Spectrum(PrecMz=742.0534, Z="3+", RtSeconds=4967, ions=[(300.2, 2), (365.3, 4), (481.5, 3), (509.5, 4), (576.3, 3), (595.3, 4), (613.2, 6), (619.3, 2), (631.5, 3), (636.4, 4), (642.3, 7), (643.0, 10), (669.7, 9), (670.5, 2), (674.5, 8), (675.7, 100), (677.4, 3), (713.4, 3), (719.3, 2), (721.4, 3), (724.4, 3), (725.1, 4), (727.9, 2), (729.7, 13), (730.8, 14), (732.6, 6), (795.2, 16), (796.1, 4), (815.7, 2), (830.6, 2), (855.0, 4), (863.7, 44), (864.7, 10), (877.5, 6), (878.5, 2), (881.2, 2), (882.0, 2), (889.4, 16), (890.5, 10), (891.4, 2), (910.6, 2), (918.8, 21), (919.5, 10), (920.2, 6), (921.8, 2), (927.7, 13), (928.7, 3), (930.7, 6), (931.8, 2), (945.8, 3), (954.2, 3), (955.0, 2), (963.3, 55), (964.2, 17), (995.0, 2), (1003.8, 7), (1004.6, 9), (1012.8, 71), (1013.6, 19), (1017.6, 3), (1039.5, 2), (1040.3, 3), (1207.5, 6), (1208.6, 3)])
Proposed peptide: SIVAQHLQSNEKFFTEFAK
Confidence in the match: confident
Modifications: none
Elemental formula: C102H154N26O30
Precursor mass error: +2.7 ppm
Bond coverage: 10 of 18
Observed mass: 2223.138 Da
Residues the ladder does not order: S1-I2, L7-Q8, S9-E11, F13-E16, F17-A18
Labelled peaks: y17(3+) = 675.7; y17(2+) = 1012.8; y16(2+) = 963.3; y14(2+) = 863.7; y15-18(2+) or y15-17(2+) = 918.8; y13(2+) = 795.2; y7 = 889.4; y15(2+) = 927.7; y12-18(2+) or y12-17(2+) = 729.7; y7 iso1 = 890.5; y11(2+) = 674.5; b11 = 1207.5; b8 = 877.5; y3 = 365.3; y6-18 = 724.4; y8 = 1017.6; b11 iso1 = 1208.6; b3 = 300.2; b8 iso1 = 878.5; b18(2+) = 1039.5; b6-17 = 619.3

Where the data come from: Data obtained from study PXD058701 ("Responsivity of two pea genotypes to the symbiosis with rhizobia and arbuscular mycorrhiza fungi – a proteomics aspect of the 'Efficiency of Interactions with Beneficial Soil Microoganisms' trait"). Sample organism: Lathyrus oleraceus. The sample: strain: k-3358 (low responsive); material: root; treatment: non-inoculated control; time: 4 weeks growth; medium: non-sterile soil. The peptides result from digestion with trypsin. Instrument: LTQ Orbitrap, CID. Fragment masses are of low resolution, good to about 0.5 m/z.